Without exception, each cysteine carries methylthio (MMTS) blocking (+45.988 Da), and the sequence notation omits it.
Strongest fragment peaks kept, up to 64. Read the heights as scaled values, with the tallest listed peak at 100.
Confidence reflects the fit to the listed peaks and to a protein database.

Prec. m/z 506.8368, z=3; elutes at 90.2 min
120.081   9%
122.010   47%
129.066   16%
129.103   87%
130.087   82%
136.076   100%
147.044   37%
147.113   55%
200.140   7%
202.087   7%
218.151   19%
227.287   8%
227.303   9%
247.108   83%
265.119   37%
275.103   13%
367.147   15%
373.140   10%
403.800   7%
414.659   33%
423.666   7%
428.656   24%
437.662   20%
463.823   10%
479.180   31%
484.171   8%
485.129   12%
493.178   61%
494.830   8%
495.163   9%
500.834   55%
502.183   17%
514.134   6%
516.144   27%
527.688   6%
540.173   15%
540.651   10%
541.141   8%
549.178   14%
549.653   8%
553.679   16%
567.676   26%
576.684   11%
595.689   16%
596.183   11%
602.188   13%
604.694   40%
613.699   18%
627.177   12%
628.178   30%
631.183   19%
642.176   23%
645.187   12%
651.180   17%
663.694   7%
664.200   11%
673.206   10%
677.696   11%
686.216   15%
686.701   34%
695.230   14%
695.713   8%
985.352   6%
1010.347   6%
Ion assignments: 136.076 [imm Y]; 129.103 [y1-H2O]; 130.087 [y1-NH3]; 500.834 [p-H2O^3]; 147.113 [y1]; 604.694 [y10-H2O^2]; 265.119 [a2]; 516.144 [y4]; 218.151 [y2]; 613.699 [y10^2]; 367.147 [y3]; 540.173 [y9-H2O^2]; 695.230 [y11^2]; 549.178 [y9^2]; 275.103 [b2-H2O]; 627.177 [y5-H2O]; 645.187 [y5]; 463.823 [y11^3]; 200.140 [y2-H2O]; 985.352 [b8-H2O]
Interpretation: EYEATLEECCAK and a calcium ion in place of two protons (+37.947 Da), position not fixed by the fragments (fairly high)
Protein: Albumin (ALB, P02769) | Residues: 375-386 | Species: Bos taurus

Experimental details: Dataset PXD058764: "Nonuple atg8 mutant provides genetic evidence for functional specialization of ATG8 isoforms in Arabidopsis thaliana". Species sampled: Arabidopsis thaliana. Conditions of this sample: strain: Col-0; material: seedlings, 7-day-old; extract: streptavidin pull-down of biotinylated proteins, on-bead trypsin digest. The enzyme used for digestion was trypsin. Spectra were acquired by HCD fragmentation; the instrument was Orbitrap Exploris 480.